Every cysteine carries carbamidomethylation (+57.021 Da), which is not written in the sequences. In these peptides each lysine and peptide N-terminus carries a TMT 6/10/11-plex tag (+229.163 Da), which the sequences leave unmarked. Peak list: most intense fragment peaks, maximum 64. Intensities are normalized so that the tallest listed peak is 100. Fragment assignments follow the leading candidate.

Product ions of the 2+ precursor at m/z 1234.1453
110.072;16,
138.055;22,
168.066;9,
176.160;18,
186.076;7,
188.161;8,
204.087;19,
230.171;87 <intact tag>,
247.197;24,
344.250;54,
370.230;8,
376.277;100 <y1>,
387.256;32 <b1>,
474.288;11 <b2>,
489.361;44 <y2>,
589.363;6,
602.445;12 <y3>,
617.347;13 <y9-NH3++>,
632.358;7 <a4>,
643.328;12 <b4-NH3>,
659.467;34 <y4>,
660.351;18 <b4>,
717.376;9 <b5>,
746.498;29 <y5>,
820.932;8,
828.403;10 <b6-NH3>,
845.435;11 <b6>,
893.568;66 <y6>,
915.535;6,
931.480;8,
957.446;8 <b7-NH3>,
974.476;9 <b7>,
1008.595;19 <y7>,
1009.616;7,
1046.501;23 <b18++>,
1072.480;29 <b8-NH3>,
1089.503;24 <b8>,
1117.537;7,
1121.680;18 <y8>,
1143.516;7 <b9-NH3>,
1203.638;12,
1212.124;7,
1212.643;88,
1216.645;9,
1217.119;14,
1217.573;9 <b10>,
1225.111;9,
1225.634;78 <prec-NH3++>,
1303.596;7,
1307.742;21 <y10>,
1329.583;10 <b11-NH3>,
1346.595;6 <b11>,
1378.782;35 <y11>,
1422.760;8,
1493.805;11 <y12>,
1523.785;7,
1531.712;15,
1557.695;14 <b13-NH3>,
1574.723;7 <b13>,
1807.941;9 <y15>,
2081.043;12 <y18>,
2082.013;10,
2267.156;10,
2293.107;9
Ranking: {"R[Deamidated]SGEGQEDAGELDFSGLLK": "90%"}
Mods: citrullination on R1 | Elemental formula: C100[13C]8H173N25[15N]2O38 | Mass error: +4.7 ppm | Bond coverage: 17 of 18 | Measured neutral mass: 2466.276 Da | Order not fixed by the main ion series: G3-E4

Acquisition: Species of origin: Homo sapiens. Sample conditions: run type: fraction series; material: synovial tissue; mixed groups: rheumatoid arthritis pools and osteoarthritis pools; extract: high pH reversed-phase peptide fraction. The peptides result from digestion with trypsin. Note that the data were acquired on Q Exactive with HCD fragmentation.